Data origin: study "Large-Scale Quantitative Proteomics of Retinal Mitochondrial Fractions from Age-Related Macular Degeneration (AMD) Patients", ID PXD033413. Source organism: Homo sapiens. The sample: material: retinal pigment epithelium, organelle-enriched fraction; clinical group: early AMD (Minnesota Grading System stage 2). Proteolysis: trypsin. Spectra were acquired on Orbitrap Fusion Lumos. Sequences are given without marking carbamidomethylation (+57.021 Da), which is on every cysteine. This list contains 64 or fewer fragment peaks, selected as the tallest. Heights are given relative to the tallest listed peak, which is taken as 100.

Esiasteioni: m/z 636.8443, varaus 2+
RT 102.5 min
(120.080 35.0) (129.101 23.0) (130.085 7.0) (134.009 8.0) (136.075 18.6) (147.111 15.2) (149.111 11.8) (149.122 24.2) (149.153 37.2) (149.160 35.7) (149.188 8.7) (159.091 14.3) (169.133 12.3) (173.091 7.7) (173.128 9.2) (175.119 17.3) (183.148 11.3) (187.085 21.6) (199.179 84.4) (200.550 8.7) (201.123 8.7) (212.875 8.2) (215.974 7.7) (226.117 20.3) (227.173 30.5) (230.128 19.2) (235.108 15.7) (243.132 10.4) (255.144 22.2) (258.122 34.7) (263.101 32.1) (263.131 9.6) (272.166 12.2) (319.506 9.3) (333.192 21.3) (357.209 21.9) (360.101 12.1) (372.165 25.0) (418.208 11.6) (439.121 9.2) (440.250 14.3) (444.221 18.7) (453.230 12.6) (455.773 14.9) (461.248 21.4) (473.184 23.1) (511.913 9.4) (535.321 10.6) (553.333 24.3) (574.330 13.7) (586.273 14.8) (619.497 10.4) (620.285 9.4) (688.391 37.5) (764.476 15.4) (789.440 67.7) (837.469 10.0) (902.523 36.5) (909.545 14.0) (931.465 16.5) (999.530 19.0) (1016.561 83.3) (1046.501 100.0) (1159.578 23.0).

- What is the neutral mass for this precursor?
  By the relation M = (m/z − 1.00728) × 2, M is 1271.674 Da.

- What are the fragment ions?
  {"147.111": "y_1", "333.192": "y_2", "461.248": "y_3", "574.330": "y_4", "931.465": "y_7", "1046.501": "y_8", "1159.578": "y_9", "227.173": "b_2", "586.273": "b_5", "129.101": "y_1-H2O", "130.085": "y_1-NH3", "444.221": "y_3-NH3", "199.179": "a_2", "360.101": "int. DDE", "473.184": "int. LDDE", "159.091": "imm. W"}

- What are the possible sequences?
  ILDDELIQWK 99%

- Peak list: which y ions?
  y1, y2, y3, y4, y7, y8 and y9.